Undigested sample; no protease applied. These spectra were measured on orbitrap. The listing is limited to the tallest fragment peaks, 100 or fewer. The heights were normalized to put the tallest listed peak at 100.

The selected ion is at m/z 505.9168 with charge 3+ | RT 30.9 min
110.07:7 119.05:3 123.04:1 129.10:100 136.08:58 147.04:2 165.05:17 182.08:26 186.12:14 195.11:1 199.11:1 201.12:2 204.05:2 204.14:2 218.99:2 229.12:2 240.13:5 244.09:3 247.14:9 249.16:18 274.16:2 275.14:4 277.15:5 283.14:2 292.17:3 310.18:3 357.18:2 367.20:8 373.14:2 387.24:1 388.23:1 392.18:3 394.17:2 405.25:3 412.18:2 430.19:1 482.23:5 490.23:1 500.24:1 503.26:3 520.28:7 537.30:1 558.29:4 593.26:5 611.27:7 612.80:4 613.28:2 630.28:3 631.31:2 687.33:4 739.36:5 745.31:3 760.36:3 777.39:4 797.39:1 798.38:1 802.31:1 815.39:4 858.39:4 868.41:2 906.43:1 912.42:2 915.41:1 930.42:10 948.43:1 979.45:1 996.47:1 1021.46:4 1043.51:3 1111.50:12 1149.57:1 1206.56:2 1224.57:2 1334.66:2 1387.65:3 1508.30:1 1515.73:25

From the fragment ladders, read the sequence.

The precursor ion at m/z 505.9168 carries charge 3+, so its neutral mass is 1514.729 Da.

y series, read from the C-terminus, beginning at water plus a proton (19.018):
y1 182.08: +163.06 = Y
y2 310.18: +128.10 = K
y3 367.20: +57.02 = G
y4 482.23: +115.03 = D
y5 611.27: +129.04 = E
y6 739.36: +128.09 = K
y7 868.41: +129.05 = E
y8 996.47: +128.06 = Q
y9 1111.50: +115.03 = D
y10 1224.57: +113.07 = L/I
y11 1387.65: +163.08 = Y
From the last y ion to the whole peptide (MH+): 128.09 = K

b ions: N-terminus first, starting mass one proton (1.007):
b2 292.17: +291.16 = a gap, perhaps K + Y
b3 405.25: +113.08 = L/I
b4 520.28: +115.03 = D
b6 777.39: +257.11 = a gap, perhaps A + W, or E + Q
b ion 1206.56: +429.17 = an unresolved gap
b ion 1334.66: +128.10 = K
From the last b ion to the whole peptide (MH+, less water): 163.07 = Y

For the matched peptide, KYLDQEKEDGKY, the calculated mass is 1514.725 Da. The steps do not tell L from I, so the letters chosen there are not shown by the ladders.

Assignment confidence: confident, 99%
Identified fragments: 182.08 y1 +Y; 310.18 y2 +K; 367.20 y3 +G; 482.23 y4 +D; 611.27 y5 +E; 739.36 y6 +K; 868.41 y7 +E; 996.47 y8 +Q; 1111.50 y9 +D; 1224.57 y10 +L; 612.80 y10^2; 1387.65 y11 +Y; 292.17 b2 +KY; 405.25 b3 +L; 520.28 b4 +D; 777.39 b6 +QE; 1206.56 b10; 1334.66 b11 +K; 593.26 y5-H2O; 979.45 y8-NH3; 490.23 y8-NH3^2; 274.16 b2-H2O; 275.14 b2-NH3; 387.24 b3-H2O; 388.23 b3-NH3; 503.26 b4-NH3; 631.31 b5-NH3; 760.36 b6-NH3; 500.24 precursor-NH3^3; 357.18 internal LDQ; 373.14 internal DQE; 392.18 internal YLD; 430.19 internal KEDG; 136.08 Y immonium